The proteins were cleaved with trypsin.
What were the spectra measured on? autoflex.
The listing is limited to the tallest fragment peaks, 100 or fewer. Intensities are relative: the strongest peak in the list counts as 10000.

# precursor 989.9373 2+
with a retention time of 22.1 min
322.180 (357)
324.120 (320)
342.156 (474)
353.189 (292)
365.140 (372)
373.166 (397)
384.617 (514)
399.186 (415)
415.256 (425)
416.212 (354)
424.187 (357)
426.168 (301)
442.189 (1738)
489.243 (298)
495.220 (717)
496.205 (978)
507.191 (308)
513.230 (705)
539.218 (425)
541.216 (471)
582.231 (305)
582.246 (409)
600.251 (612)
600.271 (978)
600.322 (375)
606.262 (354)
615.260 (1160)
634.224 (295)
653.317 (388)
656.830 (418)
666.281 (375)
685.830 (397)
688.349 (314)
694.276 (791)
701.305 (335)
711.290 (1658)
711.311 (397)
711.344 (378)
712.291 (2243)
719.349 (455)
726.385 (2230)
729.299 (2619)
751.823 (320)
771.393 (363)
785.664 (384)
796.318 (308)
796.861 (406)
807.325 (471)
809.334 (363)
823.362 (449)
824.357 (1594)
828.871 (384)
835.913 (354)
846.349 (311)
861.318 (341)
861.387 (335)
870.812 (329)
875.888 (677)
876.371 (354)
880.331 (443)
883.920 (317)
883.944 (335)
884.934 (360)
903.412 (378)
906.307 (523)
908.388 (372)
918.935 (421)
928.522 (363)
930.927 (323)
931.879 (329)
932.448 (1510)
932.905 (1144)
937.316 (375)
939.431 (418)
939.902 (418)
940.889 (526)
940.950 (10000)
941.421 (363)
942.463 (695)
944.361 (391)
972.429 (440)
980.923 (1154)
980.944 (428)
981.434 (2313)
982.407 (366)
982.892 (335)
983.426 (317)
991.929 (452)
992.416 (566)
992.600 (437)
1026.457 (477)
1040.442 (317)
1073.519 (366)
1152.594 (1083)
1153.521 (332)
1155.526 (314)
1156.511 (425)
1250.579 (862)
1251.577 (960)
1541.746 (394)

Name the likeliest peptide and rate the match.
NPETASEPLSEPES(+79.97)QRK
Confidence: firm

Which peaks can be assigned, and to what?
324.12 = b3-NH3; 399.19 = int. PETA; 424.19 = b4-H2O; 442.19 = b4; 495.22 = b5-H2O; 496.21 = b5-NH3; 513.23 = b5; 582.25 = b6-H2O; 600.27 = b6; 615.26 = int. PETASE; 701.31 = a7; 711.29 = b7-H2O; 712.29 = b7-NH3; 726.39 = y6-H3PO4; 729.30 = b7; 807.33 = y6-NH3; 809.33 = b8-NH3; 824.36 = y6; 875.89 = y15-NH3++; 883.92 = y16-H3PO4++; 908.39 = b16-NH3++; 932.91 = y16++; 939.43 = b9; 940.95 = precursor-H3PO4++; 942.46 = y8-H3PO4; 980.94 = precursor-H2O++; 981.43 = precursor-NH3++; 1026.46 = b10; 1040.44 = y8; 1152.59 = y10-H3PO4; 1153.52 = y9; 1155.53 = b11; 1250.58 = y10; 1251.58 = y10 M+1

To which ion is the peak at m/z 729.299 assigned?
m/z 729.299 represents b7, namely the first 7 residues (NPETASE), charge 1+.

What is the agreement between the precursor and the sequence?
Since the calculated m/z is 989.9413, the error works out to -4.1 ppm.

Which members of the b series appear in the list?
b4, b5, b6, b7, b9, b10 and b11.

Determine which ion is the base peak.
Ion: precursor-H3PO4++. m/z: 940.950. Corresponds to the whole peptide after loss of phosphoric acid.